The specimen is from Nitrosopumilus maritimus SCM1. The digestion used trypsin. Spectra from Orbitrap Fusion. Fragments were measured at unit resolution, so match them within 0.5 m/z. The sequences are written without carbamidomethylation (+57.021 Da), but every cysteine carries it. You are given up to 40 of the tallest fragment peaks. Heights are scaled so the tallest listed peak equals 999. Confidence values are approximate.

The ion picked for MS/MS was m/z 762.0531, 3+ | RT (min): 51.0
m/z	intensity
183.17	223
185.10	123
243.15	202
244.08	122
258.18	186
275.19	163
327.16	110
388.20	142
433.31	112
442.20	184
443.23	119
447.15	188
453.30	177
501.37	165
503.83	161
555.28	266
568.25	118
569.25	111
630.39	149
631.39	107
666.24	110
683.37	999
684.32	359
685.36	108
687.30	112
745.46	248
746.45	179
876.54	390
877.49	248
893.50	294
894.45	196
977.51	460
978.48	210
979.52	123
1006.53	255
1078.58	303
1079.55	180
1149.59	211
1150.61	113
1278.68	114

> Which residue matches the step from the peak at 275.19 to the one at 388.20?
The two peaks differ by 113.01; this matches leucine or isoleucine (L/I), residue mass 113.08.

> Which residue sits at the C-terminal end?
That is lysine (K).

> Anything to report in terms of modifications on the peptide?
No.

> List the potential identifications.
DPNDLQPILEATTMDELLQK
Confidence in the match: 99%

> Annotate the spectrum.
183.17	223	?
185.10	123	a2
243.15	202	?
244.08	122	?
258.18	186	y2-NH3
275.19	163	y2
327.16	110	b3
388.20	142	y3
433.31	112	?
442.20	184	b4
443.23	119	?
447.15	188	?
453.30	177	?
501.37	165	y4
503.83	161	b9++
555.28	266	b5
568.25	118	b10++
569.25	111	?
630.39	149	y5
631.39	107	?
666.24	110	b6-NH3
683.37	999	b6
684.32	359	b6 iso1
685.36	108	?
687.30	112	?
745.46	248	y6
746.45	179	?
876.54	390	y7
877.49	248	y7 iso1
893.50	294	b8
894.45	196	b8 iso1
977.51	460	y8
978.48	210	y8 iso1
979.52	123	?
1006.53	255	b9
1078.58	303	y9
1079.55	180	y9 iso1
1149.59	211	y10
1150.61	113	y10 iso1
1278.68	114	y11

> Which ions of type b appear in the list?
b3, b4, b5, b6, b8, b9 and b10.

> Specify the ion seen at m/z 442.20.
Peak at m/z 442.20, assigned b4: the first 4 residues (DPND), charge 1+.

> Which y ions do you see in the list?
y2, y3, y4, y5, y6, y7, y8, y9, y10 and y11.

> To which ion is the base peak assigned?
m/z 683.37 = b6; the first 6 residues (DPNDLQ), charge 1+.